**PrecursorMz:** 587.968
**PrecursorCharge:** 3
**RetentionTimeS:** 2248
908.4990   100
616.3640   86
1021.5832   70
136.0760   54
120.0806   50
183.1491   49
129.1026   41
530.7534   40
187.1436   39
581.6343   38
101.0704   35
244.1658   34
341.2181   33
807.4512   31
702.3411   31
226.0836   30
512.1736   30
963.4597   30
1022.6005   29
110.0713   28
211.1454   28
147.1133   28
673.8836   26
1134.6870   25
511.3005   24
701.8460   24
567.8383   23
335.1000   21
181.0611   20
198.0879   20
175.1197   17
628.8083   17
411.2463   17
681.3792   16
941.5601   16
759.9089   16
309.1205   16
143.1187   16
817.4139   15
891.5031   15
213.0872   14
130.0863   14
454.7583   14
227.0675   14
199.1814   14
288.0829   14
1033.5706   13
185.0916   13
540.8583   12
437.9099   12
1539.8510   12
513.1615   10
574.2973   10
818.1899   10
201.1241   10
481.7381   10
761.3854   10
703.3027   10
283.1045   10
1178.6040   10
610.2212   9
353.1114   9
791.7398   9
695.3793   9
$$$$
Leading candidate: QN[Deamidated]GDDPLLTYRFPPK
Probability correct: 85%
Alternatives: QNGDDPLLTYRFPPK with an M+1 precursor [5%]
Backbone bonds with an ion: 11 of 14
Protein: Prelamin-A/C (LMNA, P02545)
Protein positions: 472-486
Protein's organism: Homo sapiens
Neutral mass: 1760.882 Da
Peak labels for the first candidate: y1 at 147.1133, y2 at 244.1658, y3 at 341.2181, y6 at 807.4512, y7 at 908.4990, y7²⁺ at 454.7583, y8 at 1021.5832, y8²⁺ at 511.3005, y9²⁺ at 567.8383, y10²⁺ at 616.3640, y11²⁺ at 673.8836, y13²⁺ at 759.9089, y14²⁺ at 817.4139, y1-H2O at 129.1026, y1-NH3 at 130.0863, b2-H2O at 226.0836, b2-NH3 at 227.0675, b3-H2O at 283.1045, b5-H2O at 513.1615, b11-H2O²⁺ at 628.8083, b12-H2O²⁺ at 702.3411, a1 at 101.0704, PL-CO internal at 183.1491, DP-CO internal at 185.0916, PL internal at 211.1454, DP internal at 213.0872, N[Deamidated]GD internal at 288.0829, F immonium at 120.0806, Y immonium at 136.0760

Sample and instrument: The origin of the sample is Homo sapiens. Digest: trypsin. The fragmentation method was HCD.